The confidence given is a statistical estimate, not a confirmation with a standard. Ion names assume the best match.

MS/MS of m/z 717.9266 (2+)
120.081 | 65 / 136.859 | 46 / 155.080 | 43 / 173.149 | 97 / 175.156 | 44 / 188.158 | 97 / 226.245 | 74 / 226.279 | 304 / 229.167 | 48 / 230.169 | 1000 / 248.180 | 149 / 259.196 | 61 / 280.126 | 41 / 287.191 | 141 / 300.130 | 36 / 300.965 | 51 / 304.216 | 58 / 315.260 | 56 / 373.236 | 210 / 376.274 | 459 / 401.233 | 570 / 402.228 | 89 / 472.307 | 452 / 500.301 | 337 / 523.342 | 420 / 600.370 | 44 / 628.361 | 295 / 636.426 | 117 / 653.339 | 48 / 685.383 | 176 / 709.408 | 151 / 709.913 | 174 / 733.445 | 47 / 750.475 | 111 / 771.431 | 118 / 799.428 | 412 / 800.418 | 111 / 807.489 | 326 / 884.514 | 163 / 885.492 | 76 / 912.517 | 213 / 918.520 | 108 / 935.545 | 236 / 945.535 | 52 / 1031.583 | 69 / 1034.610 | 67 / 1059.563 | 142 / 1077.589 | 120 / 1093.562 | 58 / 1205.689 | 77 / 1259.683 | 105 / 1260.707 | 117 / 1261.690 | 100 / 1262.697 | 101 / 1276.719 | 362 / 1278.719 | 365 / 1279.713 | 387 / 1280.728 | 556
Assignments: y1 +K[+229.1629] 376.27, y2 +F 523.34, y3 +L 636.43, y4 +N 750.48, y5 +G 807.49, y6 +Q 935.55, y7 +V 1034.61, b1 +[+229.1629]-G 287.19, b2 +N 401.23, b3 +V 500.30, b4 +Q 628.36, b5 +G 685.38, b6 +N 799.43, b7 +L 912.52, b8 +F 1059.56, y4-NH3 733.45, y6-NH3 918.52, a1 259.20, a2 373.24, a3 472.31, a6 771.43, a7 884.51, a8 1031.58, precursor-NH3++ 709.41, int QGN 300.13, imm(F) 120.08, whole tag 230.17, precursor-NH3++ 13C 709.91
Call: [+229.1629]-GNVQGNLFK[+229.1629]
Assignment confidence: confident
Mods: a TMT 6/10/11-plex tag on the N-terminus and a TMT 6/10/11-plex tag on K9
Calculated monoisotopic mass: 1433.8396 Da
Error: -0.7 ppm
Share of listed intensity explained: 63%
Bond coverage: 8 of 8
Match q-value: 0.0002
From protein: Pleckstrin-2 (PLEK2, Q9NYT0)

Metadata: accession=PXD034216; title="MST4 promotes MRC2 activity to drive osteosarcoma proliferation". The sample comes from Homo sapiens. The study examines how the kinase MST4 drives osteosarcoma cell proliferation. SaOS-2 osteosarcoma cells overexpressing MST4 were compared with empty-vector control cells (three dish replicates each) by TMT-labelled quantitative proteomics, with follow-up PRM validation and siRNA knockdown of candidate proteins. Experimental condition: strain: SaOS-2; material: osteosarcoma cells; tmt mix: MST4 overexpression and empty vector control, three replicates each. For digestion, trypsin was used. Peptides were fragmented with HCD and the spectra were recorded on Orbitrap Fusion.